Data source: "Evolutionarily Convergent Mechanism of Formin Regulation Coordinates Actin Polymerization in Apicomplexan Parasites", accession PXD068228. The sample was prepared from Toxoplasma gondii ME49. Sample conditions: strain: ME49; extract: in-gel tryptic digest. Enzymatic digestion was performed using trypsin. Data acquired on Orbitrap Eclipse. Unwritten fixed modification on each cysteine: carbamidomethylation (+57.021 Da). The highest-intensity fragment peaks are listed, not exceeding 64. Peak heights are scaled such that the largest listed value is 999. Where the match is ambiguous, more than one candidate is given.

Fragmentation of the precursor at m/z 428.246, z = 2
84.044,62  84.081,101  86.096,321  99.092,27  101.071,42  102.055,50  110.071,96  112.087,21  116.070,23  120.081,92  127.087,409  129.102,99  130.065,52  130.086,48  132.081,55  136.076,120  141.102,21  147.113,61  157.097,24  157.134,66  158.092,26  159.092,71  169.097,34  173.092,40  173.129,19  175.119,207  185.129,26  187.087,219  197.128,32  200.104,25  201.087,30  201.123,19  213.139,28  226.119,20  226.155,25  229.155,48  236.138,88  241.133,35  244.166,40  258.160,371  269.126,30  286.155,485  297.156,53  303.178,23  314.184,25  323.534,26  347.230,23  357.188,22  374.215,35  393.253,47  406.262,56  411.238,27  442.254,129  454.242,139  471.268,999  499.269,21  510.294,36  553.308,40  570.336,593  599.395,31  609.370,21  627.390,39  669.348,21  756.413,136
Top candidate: VWVPAQR
Probability: 0.99
Also possible: none close
Intensity explained: 56%
Order taken from the database: none
Peak labels: 84.04 imm. Q-NH3, 101.07 imm. Q, 112.09 imm. R-NH3, 141.10 int(PA-CO), 158.09 y1-NH3+, 159.09 imm. W, 169.10 int(PA), 175.12 y1+, 197.13 int(VP), 200.10 int(AQ), 236.14 y4++, 258.16 a2+, 286.16 b2+, 297.16 int(PAQ), 303.18 y2+, 357.19 y3-NH3+, 374.22 y3+, 454.24 y4-NH3+, 471.27 y4+, 553.31 b5+, 570.34 y5+, 756.41 y6+